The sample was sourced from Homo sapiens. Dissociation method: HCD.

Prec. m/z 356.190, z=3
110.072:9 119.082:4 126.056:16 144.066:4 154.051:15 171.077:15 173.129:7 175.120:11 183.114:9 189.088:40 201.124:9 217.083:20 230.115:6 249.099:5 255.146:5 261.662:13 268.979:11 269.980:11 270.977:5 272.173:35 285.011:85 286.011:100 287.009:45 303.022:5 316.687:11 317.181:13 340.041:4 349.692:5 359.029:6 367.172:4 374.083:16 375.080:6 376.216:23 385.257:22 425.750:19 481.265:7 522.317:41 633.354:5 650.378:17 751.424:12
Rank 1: SEVTQHLPR [probable]
Elemental formula: C45H75N15O15 | Calculated monoisotopic mass: 1065.5567 Da | Backbone bonds with an ion: 7 of 8 | From protein: Tyrosine-protein phosphatase non-receptor type 9 (PTPN9, P43378) | Protein positions: 220-228 | Measured neutral mass: 1065.548 Da | Residues whose order the peaks leave open: S1-E2
Ion assignments:
110.072 9 imm(H)
119.082 4 n/a
126.056 16 n/a
144.066 4 n/a
154.051 15 n/a
171.077 15 n/a
173.129 7 int. VT-CO
175.120 11 y1
183.114 9 int. VT-H2O
189.088 40 a2
201.124 9 int. VT
217.083 20 b2
230.115 6 int. TQ
249.099 5 n/a
255.146 5 y2-NH3
261.662 13 y4 2+
268.979 11 n/a
269.980 11 n/a
270.977 5 n/a
272.173 35 y2
285.011 85 n/a
286.011 100 n/a
287.009 45 n/a
303.022 5 n/a
316.687 11 n/a
317.181 13 y5-NH3 2+
340.041 4 n/a
349.692 5 n/a
359.029 6 n/a
367.172 4 int. TQH
374.083 16 n/a
375.080 6 n/a
376.216 23 y6 2+
385.257 22 y3
425.750 19 y7 2+
481.265 7 y8-H2O 2+
522.317 41 y4
633.354 5 y5-NH3
650.378 17 y5
751.424 12 y6